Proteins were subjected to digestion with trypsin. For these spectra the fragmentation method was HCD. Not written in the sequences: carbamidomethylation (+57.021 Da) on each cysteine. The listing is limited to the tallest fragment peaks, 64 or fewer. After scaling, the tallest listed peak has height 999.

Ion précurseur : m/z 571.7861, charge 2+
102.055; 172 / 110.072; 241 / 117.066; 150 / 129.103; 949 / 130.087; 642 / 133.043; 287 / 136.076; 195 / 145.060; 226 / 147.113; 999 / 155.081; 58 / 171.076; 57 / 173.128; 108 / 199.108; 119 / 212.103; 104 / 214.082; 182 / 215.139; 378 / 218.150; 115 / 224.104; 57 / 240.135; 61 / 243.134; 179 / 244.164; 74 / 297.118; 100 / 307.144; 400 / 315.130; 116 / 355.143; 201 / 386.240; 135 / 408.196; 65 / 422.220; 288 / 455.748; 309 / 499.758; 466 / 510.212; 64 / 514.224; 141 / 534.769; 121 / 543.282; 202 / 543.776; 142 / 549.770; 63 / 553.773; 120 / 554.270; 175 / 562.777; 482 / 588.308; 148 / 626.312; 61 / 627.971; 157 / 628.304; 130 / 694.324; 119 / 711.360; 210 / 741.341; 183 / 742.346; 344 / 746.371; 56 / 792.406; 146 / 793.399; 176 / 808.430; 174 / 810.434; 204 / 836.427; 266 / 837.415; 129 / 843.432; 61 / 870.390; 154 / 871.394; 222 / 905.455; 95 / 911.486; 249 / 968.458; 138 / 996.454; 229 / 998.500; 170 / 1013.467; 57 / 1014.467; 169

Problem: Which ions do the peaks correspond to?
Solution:
117.066  a2
129.103  y1-H2O
130.087  y1-NH3
133.043  imm. C(cam)
145.060  b2
147.113  y1
214.082  b3-H2O
307.144  y2
315.130  b4-H2O
408.196  y3
499.758  y8^2+
534.769  y9-NH3^2+
543.282  y9^2+
562.777  parent-H2O^2+
588.308  b6
694.324  y5-NH3
711.360  y5
792.406  y6-H2O
793.399  y6-NH3
808.430  a8
810.434  y6
836.427  b8
911.486  y7
968.458  a9
996.454  b9
998.500  y8

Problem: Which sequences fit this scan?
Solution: GSSTVRFTCK - high, 99%

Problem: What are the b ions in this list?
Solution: b2, b6, b8 and b9.

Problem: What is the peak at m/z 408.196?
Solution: That's y3 at m/z 408.196, in other words the last 3 residues (TCK), charge 1+.